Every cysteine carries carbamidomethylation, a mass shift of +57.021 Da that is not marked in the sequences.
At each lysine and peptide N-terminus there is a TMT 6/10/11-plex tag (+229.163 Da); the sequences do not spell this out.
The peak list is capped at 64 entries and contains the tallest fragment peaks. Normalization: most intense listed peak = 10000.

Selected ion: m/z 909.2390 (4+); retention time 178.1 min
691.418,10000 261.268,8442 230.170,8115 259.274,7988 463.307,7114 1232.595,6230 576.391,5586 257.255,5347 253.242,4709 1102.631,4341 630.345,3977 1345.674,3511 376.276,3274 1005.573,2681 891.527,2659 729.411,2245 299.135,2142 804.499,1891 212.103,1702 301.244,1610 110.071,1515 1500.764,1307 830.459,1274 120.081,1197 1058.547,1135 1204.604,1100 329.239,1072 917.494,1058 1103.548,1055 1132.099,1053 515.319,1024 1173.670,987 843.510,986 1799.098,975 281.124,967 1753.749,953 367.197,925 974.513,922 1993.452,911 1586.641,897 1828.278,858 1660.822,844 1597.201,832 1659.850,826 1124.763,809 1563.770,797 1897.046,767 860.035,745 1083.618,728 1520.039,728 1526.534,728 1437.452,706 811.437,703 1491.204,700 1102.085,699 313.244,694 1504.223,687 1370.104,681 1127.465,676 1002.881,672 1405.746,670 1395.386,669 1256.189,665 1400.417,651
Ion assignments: 376.276 y1, 463.307 y2, 576.391 y3, 691.418 y4, 804.499 y5, 891.527 y6, 1005.573 y7, 1102.631 y8, 1173.670 y9, 329.239 b1, 515.319 b2, 630.345 b3, 729.411 b4, 830.459 b5, 917.494 b6, 974.513 b7, 1103.548 b8, 1232.595 b9, 1345.674 b10, 1058.547 b14^2+, 1132.099 b15^2+, 301.244 a1, 1204.604 a9, 212.103 internal PN, 281.124 internal PNS-H2O, 299.135 internal PNS, 367.197 internal PTAP, 110.071 immonium H, 120.081 immonium F, 230.170 intact tag
Interpretation: VWDVTSGEEIHKFEFPTAPNSIDISK
Match probability: 99%
Other candidates: n/a
Modified residues: only the fixed ones
Chemical formula: C158[13C]12H260N35[15N]3O49
Monoisotopic mass: 3632.9335 Da
Share of listed intensity explained: 62%
Bonds covered: 21 of 25
From protein: Serine-threonine kinase receptor-associated protein (MGAL_10B036126, A0A8B6CJ13)
Location: 188-213
Neutral mass: 3632.927 Da
Residues the ladder does not order: H11-E14, P16-T17

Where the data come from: Organism: Mytilus galloprovincialis. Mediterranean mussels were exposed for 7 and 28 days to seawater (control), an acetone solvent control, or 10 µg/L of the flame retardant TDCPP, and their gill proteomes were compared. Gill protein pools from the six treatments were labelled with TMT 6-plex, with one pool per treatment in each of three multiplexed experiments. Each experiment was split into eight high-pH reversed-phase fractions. Gill proteins extracted in urea/thiourea/CHAPS, pooled (4 gills), acetone-precipitated, reduced, alkylated, trypsin-digested, TMT6plex-labelled, high-pH reversed-phase fractionated (8 fractions); nanoLC-MS/MS on an LTQ Orbitrap Elite. Recorded for this sample: run type: fraction series; material: gills; mixed conditions: control, solvent control (acetone) and TDCPP 10 µg/L at 7 and 28 days; extract: high pH reversed-phase peptide fraction; fraction: fraction 6. The proteins had been digested by trypsin. MS used: LTQ Orbitrap Elite.